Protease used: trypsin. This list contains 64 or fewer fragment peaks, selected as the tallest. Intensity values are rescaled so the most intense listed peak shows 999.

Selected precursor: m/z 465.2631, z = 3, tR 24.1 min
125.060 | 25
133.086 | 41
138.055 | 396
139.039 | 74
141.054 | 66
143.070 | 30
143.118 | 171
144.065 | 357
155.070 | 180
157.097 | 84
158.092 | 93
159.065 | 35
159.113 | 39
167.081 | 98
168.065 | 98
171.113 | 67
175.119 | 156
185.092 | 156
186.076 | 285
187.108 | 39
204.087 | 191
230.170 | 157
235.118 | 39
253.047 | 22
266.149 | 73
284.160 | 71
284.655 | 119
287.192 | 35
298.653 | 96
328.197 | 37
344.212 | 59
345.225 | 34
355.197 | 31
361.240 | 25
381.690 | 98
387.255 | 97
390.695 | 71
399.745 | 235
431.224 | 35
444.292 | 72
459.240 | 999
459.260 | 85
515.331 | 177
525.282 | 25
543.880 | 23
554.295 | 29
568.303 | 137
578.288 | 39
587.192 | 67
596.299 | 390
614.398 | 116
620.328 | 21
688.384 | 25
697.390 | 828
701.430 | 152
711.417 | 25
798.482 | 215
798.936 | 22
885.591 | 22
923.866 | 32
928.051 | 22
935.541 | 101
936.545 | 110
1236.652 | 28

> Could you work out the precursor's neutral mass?
It is 1392.767 Da, since (m/z − 1.00728) × 3 gives that value.

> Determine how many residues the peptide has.
Its length is 12 residues.

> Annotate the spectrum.
143.118 is int(VA-CO) | 157.097 is int(VG) | 158.092 is y1-NH3 | 159.113 is int(SV-CO) | 167.081 is int(PS-H2O) | 171.113 is int(VA) | 175.119 is y1 | 185.092 is int(PS) | 187.108 is int(SV) | 230.170 is whole tag | 235.118 is int(HP) | 266.149 is int(PSV-H2O) | 284.160 is int(PSV) | 287.192 is b1 | 298.653 is b4²⁺ | 328.197 is y3-NH3 | 344.212 is b2 | 345.225 is y3 | 355.197 is int(PSVA) | 381.690 is b6-H2O²⁺ | 390.695 is b6²⁺ | 399.745 is y8²⁺ | 431.224 is b7-H2O²⁺ | 444.292 is y4 | 459.240 is b3 | 459.260 is prec-H2O³⁺ | 515.331 is y5 | 525.282 is b9²⁺ | 554.295 is y11²⁺ | 568.303 is a4 | 578.288 is b4-H2O | 596.299 is b4 | 614.398 is y6 | 697.390 is prec²⁺ | 701.430 is y7 | 798.482 is y8 | 935.541 is y9 | 936.545 is y9 M+1

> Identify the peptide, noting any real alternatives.
  [TMT6plex]-GGDHPSVAVGIR (confident)

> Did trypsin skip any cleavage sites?
No.